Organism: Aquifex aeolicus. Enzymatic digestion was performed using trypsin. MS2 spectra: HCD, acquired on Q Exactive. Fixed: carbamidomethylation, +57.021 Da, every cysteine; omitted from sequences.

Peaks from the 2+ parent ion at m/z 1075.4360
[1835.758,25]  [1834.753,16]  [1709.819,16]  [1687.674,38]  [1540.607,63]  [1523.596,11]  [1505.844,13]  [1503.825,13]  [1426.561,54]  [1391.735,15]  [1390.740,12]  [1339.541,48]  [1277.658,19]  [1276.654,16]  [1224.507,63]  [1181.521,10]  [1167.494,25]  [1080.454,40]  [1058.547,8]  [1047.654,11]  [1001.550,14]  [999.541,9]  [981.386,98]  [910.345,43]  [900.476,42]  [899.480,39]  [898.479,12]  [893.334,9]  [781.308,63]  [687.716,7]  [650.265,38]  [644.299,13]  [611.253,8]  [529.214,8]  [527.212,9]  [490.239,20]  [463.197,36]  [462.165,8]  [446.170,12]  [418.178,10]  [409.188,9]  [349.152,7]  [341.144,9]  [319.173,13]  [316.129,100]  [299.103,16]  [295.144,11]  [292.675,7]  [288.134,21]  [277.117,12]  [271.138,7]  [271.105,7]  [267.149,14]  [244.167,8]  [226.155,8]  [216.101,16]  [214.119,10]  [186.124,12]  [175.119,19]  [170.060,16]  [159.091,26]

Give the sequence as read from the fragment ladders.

Precursor: m/z 1075.4360; charge: 2+; neutral mass: 2148.857 Da.

y series, C-terminal end first, starting from the mass of water plus a proton (19.018):
y1 175.119: +156.101 = R
y3 319.173: +144.054 = perhaps G + S (order unknown)
y5 490.239: +171.066 = perhaps G + N (order unknown)
y6 650.265: +160.026 = C(+57.02)
y7 781.308: +131.043 = M
y8 910.345: +129.037 = E
y9 981.386: +71.041 = A
y10 1080.454: +99.068 = V
y11 1167.494: +87.040 = S
y12 1224.507: +57.013 = G
y13 1339.541: +115.034 = D
y14 1426.561: +87.020 = S
y15 1540.607: +114.046 = N
y16 1687.674: +147.067 = F
y17 1834.753: +147.079 = F
Gap between the last y ion and the whole peptide (MH+): 315.11 = perhaps E + W (order unknown)

b ladder from the N-terminus, baseline proton = 1.007:
b2 316.129: +315.122 = perhaps E + W (order unknown)
b3 463.197: +147.068 = F

Reading, N- to C-terminus: [315.122]FFNSDGSVAEMC[171.066][144.054]R (unresolved stretches are given as masses).

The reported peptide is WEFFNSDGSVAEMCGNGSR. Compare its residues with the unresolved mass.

315.122 = WE (calculated 315.122)
171.066 = GN (calculated 171.064)
144.054 = GS (calculated 144.053)
Whole peptide: calculated 2148.863 Da, measured 2148.857.

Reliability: very strong
Peak labels:
175.12  y1 +R
319.17  y3 +GS
490.24  y5 +GN
650.27  y6 +C
781.31  y7 +M
910.35  y8 +E
981.39  y9 +A
1080.45  y10 +V
1167.49  y11 +S
1224.51  y12 +G
1339.54  y13 +D
1426.56  y14 +S
1540.61  y15 +N
1687.67  y16 +F
1834.75  y17 +F
316.13  b2 +WE
463.20  b3 +F
1523.60  y15-NH3
288.13  a2
267.15  internal FF-CO
277.12  internal EF
295.14  internal FF
349.15  internal FNS
409.19  internal FFN
159.09  immonium W
1835.76  y17 isotope